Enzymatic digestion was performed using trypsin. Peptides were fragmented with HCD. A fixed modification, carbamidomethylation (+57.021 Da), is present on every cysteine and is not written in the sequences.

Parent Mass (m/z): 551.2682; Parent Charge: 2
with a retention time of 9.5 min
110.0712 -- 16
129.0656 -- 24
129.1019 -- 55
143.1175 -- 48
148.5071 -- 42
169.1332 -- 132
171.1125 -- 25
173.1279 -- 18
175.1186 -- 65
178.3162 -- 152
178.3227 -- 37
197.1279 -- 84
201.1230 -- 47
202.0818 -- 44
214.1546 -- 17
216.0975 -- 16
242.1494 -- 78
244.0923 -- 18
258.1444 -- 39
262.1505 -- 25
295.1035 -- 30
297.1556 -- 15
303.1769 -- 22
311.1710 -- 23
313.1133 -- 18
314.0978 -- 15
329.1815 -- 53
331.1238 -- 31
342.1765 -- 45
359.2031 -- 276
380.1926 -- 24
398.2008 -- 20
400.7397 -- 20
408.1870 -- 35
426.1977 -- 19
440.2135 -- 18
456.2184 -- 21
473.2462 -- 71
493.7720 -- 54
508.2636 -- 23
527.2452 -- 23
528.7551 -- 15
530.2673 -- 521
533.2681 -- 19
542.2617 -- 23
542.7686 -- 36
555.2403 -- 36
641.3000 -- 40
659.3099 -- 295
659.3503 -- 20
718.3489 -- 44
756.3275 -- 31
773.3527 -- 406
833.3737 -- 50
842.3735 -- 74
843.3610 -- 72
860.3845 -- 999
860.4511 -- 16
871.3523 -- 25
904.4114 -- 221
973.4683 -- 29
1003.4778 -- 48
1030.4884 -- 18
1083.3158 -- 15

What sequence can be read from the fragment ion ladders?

The 2+ precursor ion, m/z 551.2682, has neutral mass 1100.522 Da.

We read the y series from the C-terminus, starting from water plus a proton (19.018):
y1 175.1186: +156.1008 = R
y2 262.1505: +87.0319 = S
y3 359.2031: +97.0526 = P
y4 473.2462: +114.0431 = N
y5 530.2673: +57.0211 = G
y6 659.3099: +129.0426 = E
y7 773.3527: +114.0428 = N
y8 860.3845: +87.0318 = S
y9 973.4683: +113.0838 = L/I
y10 1030.4884: +57.0201 = G
From the final y ion to the whole peptide (MH+): 71.04 = A

The b ladder begins at 1.007 (a proton) and is read from the N-terminus:
b(n) 129.0656: +128.0583 = a gap that may be Q, or A + G (this step gives no order)
b(n) 242.1494: +113.0838 = L/I
b(n) 329.1815: +87.0321 = S

The matching sequence is AGISNEGNPSR, which has a calculated mass of 1100.521 Da. The steps do not tell L from I, so the letters chosen there are not shown by the ladders.

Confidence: 99%
What each peak is:
ion	m/z
y1	175.12
y2	262.15
y3	359.20
y4	473.25
y5	530.27
y6	659.31
y7	773.35
y8	860.38
y9	973.47
y10	1030.49
b2	129.07
b3	242.15
b4	329.18
y3-NH3	342.18
y4-NH3	456.22
y6-H2O	641.30
y7-NH3	756.33
y8-H2O	842.37
y8-NH3	843.36
b4-H2O	311.17
b5-NH3	426.20
b6-NH3	555.24
a3	214.15
p-H2O^2+	542.26
internal GI-CO	143.12
internal GI	171.11
internal IS-CO	173.13
internal IS	201.12
internal SN	202.08
internal NE-CO	216.10
internal NE	244.09
internal GIS	258.14
internal SNE-H2O	313.11
internal SNE	331.12